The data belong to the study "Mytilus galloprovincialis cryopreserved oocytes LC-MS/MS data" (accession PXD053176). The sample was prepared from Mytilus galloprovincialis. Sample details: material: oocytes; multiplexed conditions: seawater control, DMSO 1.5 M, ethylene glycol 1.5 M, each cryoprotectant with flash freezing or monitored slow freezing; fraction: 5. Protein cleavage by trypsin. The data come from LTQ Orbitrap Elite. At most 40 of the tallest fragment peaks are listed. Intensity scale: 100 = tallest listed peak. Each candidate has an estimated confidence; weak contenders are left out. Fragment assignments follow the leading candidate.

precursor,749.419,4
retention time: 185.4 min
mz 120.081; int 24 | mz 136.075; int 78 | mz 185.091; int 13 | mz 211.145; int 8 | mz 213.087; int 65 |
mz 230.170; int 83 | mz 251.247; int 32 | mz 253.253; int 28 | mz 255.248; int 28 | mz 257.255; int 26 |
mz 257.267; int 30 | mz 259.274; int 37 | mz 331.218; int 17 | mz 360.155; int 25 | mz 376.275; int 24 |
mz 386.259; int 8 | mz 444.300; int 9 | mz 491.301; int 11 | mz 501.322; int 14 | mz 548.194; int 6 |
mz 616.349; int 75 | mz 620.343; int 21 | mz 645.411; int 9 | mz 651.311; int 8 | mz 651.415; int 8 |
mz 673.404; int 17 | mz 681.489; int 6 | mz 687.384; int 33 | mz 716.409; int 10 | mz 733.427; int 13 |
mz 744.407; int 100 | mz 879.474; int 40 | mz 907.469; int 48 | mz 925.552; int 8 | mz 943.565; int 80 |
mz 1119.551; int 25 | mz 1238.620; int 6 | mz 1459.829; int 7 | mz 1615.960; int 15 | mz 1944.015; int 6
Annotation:
376.28	y1 +K[+229.1629]
491.30	y2 +D
620.34	y3 +E
733.43	y4 +L
943.57	y6 +PI
1615.96	y10
331.22	b1 +[+229.1629]-T
444.30	b2 +I
501.32	b3 +G
616.35	b4 +N[+0.9840]
687.38	b5 +A
744.41	b6 +G
907.47	b7 +Y
1119.55	b9 +PD
925.55	y6-H2O
716.41	a6
879.47	a7
185.09	internal PD-CO
211.15	internal PI
213.09	internal PD
360.16	internal PDF
673.40	internal SDIK[+229.1629]
681.49	internal IK[+229.1629]PI
120.08	Imm-F
136.08	Imm-Y
230.17	whole tag
Shortlist: {"[+229.1629]-TIGN[+0.9840]AGYPDFISDIK[+229.1629]PILEDK[+229.1629]": "firm"}
Cleavages seen: 14 of 20 | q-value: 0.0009 | Protein match: Vitellogenin (MGAL_10B083961, A0A8B6F3S5) | Residues: 581-601